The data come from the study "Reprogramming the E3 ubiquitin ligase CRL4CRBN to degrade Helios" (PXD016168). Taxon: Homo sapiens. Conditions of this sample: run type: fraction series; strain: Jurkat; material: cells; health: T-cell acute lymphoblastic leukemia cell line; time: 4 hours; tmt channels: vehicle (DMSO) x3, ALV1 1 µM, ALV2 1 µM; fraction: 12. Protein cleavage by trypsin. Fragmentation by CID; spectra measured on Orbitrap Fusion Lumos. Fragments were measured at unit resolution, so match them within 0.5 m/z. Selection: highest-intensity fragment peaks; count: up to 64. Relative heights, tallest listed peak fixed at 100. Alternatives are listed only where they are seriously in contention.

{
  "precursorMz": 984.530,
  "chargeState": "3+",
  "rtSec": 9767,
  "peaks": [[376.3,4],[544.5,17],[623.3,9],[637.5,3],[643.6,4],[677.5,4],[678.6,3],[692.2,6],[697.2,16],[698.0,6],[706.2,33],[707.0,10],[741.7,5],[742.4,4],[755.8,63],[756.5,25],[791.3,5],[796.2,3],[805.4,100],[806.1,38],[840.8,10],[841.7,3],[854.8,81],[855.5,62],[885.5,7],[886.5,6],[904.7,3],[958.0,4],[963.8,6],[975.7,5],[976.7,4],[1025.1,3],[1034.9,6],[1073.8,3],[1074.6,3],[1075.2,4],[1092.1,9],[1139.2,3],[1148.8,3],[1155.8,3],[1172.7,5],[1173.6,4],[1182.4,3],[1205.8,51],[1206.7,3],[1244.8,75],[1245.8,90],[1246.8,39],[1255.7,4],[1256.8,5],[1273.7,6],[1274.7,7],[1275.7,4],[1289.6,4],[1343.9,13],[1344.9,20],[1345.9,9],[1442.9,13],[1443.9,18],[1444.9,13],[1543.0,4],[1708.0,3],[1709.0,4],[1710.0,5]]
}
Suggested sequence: (tmt)-YTEFDSTVTHVVVPGDAVQSTLK(tmt)
How sure: 99%
Matched intensity: 46% | From protein: BRCA1-associated RING domain protein 1 (BARD1, Q99728) | Protein's organism: Homo sapiens
Labelled peaks: y(1) (376.3); b(3) (623.3); y(4) (677.5); b(10)-H2O++ (697.2); b(10)++ (706.2); a(4) (742.4); b(11)++ (755.8); y(5) or b(12)++ (805.4); b(13)++ (854.8); b(5) (885.5); y(6) (904.7); y(7) (975.7); y(7) isotope (976.7); b(8) (1172.7); b(8) isotope (1173.6); y(10) (1244.8); b(9)-H2O (1255.7); b(9) (1273.7); y(11) (1343.9); y(12) (1442.9); b(13) (1708.0)